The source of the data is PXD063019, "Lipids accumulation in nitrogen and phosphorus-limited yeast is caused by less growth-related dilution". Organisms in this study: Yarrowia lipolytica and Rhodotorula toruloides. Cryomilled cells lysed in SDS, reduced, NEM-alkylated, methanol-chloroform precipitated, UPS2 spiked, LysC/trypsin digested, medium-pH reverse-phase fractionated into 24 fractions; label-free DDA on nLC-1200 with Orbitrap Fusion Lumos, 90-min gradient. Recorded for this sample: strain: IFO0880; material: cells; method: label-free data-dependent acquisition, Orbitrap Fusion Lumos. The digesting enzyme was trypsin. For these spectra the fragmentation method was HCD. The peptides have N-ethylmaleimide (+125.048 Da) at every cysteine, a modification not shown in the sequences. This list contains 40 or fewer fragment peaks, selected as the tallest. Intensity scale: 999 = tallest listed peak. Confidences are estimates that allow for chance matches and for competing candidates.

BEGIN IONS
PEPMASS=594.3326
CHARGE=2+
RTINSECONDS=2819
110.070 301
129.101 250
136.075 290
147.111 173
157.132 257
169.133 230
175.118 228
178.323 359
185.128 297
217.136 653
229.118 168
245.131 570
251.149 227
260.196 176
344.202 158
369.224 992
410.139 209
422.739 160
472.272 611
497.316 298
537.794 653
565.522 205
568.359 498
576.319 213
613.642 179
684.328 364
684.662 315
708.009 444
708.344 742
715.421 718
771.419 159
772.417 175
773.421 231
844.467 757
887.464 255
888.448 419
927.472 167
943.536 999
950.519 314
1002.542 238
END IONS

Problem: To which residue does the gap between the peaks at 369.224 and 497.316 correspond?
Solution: Delta = 128.092; match: lysine (K) (residue mass 128.095).

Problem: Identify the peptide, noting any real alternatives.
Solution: IMVEFAKPPR
Probability: 0.99

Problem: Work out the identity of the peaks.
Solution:
* 175.118 = y1
* 217.136 = a2
* 229.118 = internal VE
* 245.131 = b2
* 344.202 = b3
* 369.224 = y3
* 422.739 = y7^2
* 472.272 = y8^2
* 497.316 = y4
* 537.794 = y9^2
* 568.359 = y5
* 715.421 = y6
* 844.467 = y7
* 943.536 = y8

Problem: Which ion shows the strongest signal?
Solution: The ion y8 gives the peak at m/z 943.536; it corresponds to the last 8 residues (VEFAKPPR), charge 1+.

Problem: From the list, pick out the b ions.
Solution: b2 and b3.

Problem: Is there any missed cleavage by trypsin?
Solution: No.

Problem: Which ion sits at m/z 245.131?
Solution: What appears at m/z 245.131 is b2, namely the first 2 residues (IM), charge 1+.